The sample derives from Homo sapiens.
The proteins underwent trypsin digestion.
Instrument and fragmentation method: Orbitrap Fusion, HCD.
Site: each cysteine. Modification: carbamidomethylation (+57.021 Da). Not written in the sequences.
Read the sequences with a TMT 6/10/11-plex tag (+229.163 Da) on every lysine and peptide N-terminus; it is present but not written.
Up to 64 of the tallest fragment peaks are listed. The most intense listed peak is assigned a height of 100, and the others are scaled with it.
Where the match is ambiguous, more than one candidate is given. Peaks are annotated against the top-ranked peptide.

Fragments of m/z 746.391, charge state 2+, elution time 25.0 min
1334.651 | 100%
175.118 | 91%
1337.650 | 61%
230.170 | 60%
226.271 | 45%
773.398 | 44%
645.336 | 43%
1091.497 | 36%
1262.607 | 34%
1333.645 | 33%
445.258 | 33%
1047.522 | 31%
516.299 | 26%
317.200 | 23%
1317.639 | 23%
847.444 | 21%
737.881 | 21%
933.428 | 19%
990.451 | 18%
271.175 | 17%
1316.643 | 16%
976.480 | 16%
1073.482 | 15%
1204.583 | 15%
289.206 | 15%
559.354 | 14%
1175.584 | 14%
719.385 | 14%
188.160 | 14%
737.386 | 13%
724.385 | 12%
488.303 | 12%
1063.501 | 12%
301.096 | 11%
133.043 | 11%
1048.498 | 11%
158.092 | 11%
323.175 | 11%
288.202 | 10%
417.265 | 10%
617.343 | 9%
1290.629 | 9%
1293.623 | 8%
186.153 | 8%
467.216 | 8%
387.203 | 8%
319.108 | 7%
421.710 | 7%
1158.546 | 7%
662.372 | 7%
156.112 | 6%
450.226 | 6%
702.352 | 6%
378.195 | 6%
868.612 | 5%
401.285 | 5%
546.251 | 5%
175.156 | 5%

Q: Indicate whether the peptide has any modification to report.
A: None to report.

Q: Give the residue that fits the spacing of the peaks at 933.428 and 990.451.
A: The gap is 57.023, which matches glycine (G), residue mass 57.021.

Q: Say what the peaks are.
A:
133.043 → immonium C(cam)
158.092 → y1-NH3+
175.118 → y1+
230.170 → cleaved tag
271.175 → y2-NH3+
288.202 → y2+
289.206 → a1+
301.096 → int. CGT-H2O
317.200 → b1+
319.108 → int. CGT
401.285 → y3+
417.265 → a2+
445.258 → b2+
488.303 → a3+
516.299 → b3+
559.354 → y5+
617.343 → a4+
645.336 → b4+
702.352 → y6-NH3+
719.385 → y6+
737.386 → p-H2O++
737.881 → p-NH3++
773.398 → b5+
847.444 → y7+
933.428 → b6+
976.480 → y8+
990.451 → b7+
1047.522 → y9+
1063.501 → a8+
1073.482 → b8-H2O+
1091.497 → b8+
1158.546 → y10-NH3+
1175.584 → y10+
1204.583 → b9+

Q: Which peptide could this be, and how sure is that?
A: SQAEQCGTLIR
Probability: 0.99
Lower-ranked matches: none found

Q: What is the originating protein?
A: Mediator of RNA polymerase II transcription subunit 24 (MED24, O75448), residues 213 to 223.

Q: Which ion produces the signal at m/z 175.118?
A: What appears at m/z 175.118 is y1+, namely the last residue (R), charge 1+.

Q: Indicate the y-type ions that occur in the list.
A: y1, y2, y3, y5, y6, y7, y8, y9 and y10.

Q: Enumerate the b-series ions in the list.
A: b1, b2, b3, b4, b5, b6, b7, b8 and b9.